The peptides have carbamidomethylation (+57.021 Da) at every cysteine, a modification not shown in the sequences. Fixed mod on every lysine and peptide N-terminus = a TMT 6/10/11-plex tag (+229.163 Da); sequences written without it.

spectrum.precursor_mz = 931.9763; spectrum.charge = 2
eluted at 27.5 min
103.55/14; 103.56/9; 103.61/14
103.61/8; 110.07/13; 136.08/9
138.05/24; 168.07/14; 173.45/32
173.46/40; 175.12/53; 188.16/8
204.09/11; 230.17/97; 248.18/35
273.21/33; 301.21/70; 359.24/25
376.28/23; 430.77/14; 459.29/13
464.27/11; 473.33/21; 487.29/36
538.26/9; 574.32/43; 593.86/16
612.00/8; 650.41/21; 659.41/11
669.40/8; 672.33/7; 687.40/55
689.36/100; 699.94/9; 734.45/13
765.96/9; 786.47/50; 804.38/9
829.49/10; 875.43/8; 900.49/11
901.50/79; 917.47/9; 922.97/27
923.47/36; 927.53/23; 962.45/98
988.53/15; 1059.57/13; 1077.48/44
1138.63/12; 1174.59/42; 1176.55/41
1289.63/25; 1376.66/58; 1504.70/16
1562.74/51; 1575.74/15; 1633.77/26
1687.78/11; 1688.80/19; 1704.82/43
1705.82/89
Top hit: AWSLVDSADNSEAIR (0.99)
Modified residues: only the fixed ones
Molecular formula: C77[13C]4H128N21[15N]O28
Theoretical neutral mass: 1861.9373 Da
Share of listed intensity explained: 65%
Bonds covered: 12 of 14
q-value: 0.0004
Source protein: Aftiphilin (AFTPH, Q6ULP2)
Stretches of unproven order: N10-E12
Ion assignments:
103.55/14 <?>; 103.56/9 <?>; 103.61/14 <?>
103.61/8 <?>; 110.07/13 <?>; 136.08/9 <?>
138.05/24 <?>; 168.07/14 <?>; 173.45/32 <?>
173.46/40 <?>; 175.12/53 <y1>; 188.16/8 <?>
204.09/11 <?>; 230.17/97 <intact tag>; 248.18/35 <?>
273.21/33 <a1>; 301.21/70 <b1>; 359.24/25 <y3>
376.28/23 <?>; 430.77/14 <?>; 459.29/13 <a2>
464.27/11 <?>; 473.33/21 <?>; 487.29/36 <b2>
538.26/9 <?>; 574.32/43 <b3>; 593.86/16 <?>
612.00/8 <?>; 650.41/21 <?>; 659.41/11 <a4>
669.40/8 <b4-H2O>; 672.33/7 <y6-NH3>; 687.40/55 <b4>
689.36/100 <y6>; 699.94/9 <?>; 734.45/13 <?>
765.96/9 <?>; 786.47/50 <b5>; 804.38/9 <y7>
829.49/10 <?>; 875.43/8 <y8>; 900.49/11 <?>
901.50/79 <b6>; 917.47/9 <?>; 922.97/27 <precursor-H2O++>
923.47/36 <precursor-NH3++>; 927.53/23 <?>; 962.45/98 <y9>
988.53/15 <b7>; 1059.57/13 <b8>; 1077.48/44 <y10>
1138.63/12 <?>; 1174.59/42 <b9>; 1176.55/41 <y11>
1289.63/25 <y12>; 1376.66/58 <y13>; 1504.70/16 <b12>
1562.74/51 <y14>; 1575.74/15 <b13>; 1633.77/26 <?>
1687.78/11 <?>; 1688.80/19 <?>; 1704.82/43 <?>
1705.82/89 <?>

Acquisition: Species sampled: Homo sapiens. Recorded for this sample: material: sperm from semen; clinical group: normal. The protease here was trypsin. Precursors were fragmented using HCD; instrument: Orbitrap Fusion.